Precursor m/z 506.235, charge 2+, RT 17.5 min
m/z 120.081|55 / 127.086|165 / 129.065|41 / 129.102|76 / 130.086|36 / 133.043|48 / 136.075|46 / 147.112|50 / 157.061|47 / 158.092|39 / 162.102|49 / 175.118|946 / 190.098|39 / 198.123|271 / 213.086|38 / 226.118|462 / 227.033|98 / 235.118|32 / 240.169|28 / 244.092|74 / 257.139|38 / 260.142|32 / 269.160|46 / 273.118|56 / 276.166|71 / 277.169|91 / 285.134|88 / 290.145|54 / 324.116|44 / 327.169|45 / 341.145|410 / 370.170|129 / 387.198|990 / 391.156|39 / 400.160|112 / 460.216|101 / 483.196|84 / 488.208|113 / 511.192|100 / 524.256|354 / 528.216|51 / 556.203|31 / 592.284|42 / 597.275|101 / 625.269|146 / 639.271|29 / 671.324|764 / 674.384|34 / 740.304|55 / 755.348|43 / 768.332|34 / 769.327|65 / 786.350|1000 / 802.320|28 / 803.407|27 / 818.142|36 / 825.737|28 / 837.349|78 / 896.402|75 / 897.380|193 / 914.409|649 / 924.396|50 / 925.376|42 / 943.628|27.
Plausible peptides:
1) PQDFHPDR 99%
Formula: C44H62N14O14 | Cleavages seen: 7 of 7 | Protein: Filamin-A (FLNA, P21333) | Protein positions: 667-674 | Taxon: Homo sapiens | Measured neutral mass: 1010.455 Da | Stretches of unproven order: none
Fragment ions:
120.081 immonium F
158.092 y1-NH3
175.118 y1
198.123 a2
213.086 PD internal
226.118 b2
235.118 HP internal
244.092 QD internal
257.139 FH-CO internal
273.118 y2-NH3
285.134 FH internal
290.145 y2
324.116 b3-NH3
341.145 b3
370.170 y3-NH3
387.198 y3
400.160 DFH internal
460.216 a4
488.208 b4
524.256 y4
528.216 QDFH internal
597.275 a5
625.269 b5
671.324 y5
768.332 y6-H2O
769.327 y6-NH3
786.350 y6
837.349 b7
896.402 y7-H2O
897.380 y7-NH3
914.409 y7

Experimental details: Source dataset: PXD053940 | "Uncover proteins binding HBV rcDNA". Derived from Homo sapiens. Recorded for this sample: strain: HepG2-NTCP-K7; material: cell extract; time: 5 min; extract: streptavidin bead pull-down, urea elution. Proteins were digested with trypsin. The instrument in this experiment was Orbitrap Exploris 480; ions were fragmented by HCD.